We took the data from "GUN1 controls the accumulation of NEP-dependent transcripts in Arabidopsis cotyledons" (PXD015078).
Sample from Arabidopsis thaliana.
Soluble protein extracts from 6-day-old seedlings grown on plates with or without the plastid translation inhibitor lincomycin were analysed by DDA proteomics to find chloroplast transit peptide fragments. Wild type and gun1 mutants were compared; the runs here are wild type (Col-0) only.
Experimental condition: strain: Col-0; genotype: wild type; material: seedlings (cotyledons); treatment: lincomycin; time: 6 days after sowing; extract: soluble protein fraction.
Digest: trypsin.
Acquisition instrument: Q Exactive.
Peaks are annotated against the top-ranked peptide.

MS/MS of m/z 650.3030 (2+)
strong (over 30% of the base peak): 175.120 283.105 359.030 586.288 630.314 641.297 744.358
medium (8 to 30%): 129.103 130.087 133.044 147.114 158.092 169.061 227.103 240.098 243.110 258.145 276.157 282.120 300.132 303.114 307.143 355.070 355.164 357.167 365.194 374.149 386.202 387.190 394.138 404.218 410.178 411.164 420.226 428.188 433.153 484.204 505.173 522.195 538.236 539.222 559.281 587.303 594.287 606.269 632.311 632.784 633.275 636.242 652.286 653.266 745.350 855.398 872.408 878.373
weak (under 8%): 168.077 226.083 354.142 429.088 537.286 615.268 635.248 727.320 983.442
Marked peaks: y1-H2O = 129.103 | y1-NH3 = 130.087 | y1 = 147.114 | a2 = 158.092 | b2-H2O = 168.077 | b2-NH3 = 169.061 | internal PE = 227.103 | internal NQ = 243.110 | y2-H2O = 258.145 | y2 = 276.157 | b3-H2O = 282.120 | b3-NH3 = 283.105 | b3 = 300.132 | internal PEQ = 355.164 | y3-H2O = 386.202 | y3-NH3 = 387.190 | y3 = 404.218 | b4-H2O = 410.178 | b4-NH3 = 411.164 | b4 = 428.188 | internal PEQE = 484.204 | b5-H2O = 538.236 | b5-NH3 = 539.222 | y5 = 630.314 | p-H2O^2+ = 641.297 | b6-H2O = 652.286 | b6-NH3 = 653.266 | y6 = 744.358 | y7-NH3 = 855.398 | b8-H2O = 878.373 | y8-NH3 = 983.442
Proposed sequence: QGNQQNPEQEK
Est. probability: 0.99
Mods: none; Formula: C51H82N18O22; Matched intensity: 55%; Precursor neutral mass: 1298.591 Da; Order not shown by the fragments: Q1-N3, P7-E8